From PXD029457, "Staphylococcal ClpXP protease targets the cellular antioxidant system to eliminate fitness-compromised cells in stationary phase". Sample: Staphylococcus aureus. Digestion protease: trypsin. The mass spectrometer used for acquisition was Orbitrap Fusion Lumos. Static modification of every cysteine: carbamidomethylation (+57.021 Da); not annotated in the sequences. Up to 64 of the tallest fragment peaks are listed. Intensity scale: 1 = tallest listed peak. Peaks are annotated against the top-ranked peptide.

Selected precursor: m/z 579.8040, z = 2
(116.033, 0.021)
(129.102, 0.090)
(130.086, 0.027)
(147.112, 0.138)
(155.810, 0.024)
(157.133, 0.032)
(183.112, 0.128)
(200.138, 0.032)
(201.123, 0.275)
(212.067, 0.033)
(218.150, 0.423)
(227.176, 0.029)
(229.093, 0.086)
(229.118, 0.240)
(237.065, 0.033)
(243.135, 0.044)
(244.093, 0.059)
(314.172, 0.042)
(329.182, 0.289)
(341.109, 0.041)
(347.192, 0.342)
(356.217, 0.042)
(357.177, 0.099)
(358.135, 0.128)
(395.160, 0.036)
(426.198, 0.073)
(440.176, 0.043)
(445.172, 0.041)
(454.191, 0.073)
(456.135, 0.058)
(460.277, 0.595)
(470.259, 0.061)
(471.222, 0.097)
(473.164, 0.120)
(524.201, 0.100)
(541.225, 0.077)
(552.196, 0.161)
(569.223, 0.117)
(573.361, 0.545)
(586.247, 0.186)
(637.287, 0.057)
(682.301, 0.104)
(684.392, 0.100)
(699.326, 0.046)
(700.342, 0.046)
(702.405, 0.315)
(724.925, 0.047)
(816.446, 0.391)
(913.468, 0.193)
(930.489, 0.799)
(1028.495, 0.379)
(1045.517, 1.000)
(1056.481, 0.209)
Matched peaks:
147.112,y1 +K
218.150,y2 +A
347.192,y3 +E
460.277,y4 +I
573.361,y5 +I
702.405,y6 +E
816.446,y7 +N
930.489,y8 +N
1045.517,y9 +D
229.118,b2 +LD
586.247,b5 +NNE
699.326,b6 +I
129.102,y1-H2O
130.086,y1-NH3
200.138,y2-H2O
329.182,y3-H2O
684.392,y6-H2O
913.468,y8-NH3
1028.495,y9-NH3
440.176,b4-NH3
569.223,b5-NH3
682.301,b6-NH3
201.123,a2
227.176,internal II
229.093,internal NN
243.135,internal EI
244.093,internal NE
314.172,internal IEA
356.217,internal EII
357.177,internal NEI
358.135,internal NNE
470.259,internal NEII
471.222,internal NNEI
473.164,internal DNNE
Assignment: LDNNEIIEAK
Confidence in the match: 99%
Could also be: none in contention
Mods: none
Elemental formula: C49H83N13O19
Calculated monoisotopic mass: 1157.5928 Da
Explained intensity: 85%
Bond coverage: 9 of 9
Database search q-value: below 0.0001
From protein: Small ribosomal subunit protein bS1 (rpsA, Q99U14)
Residues: 105-114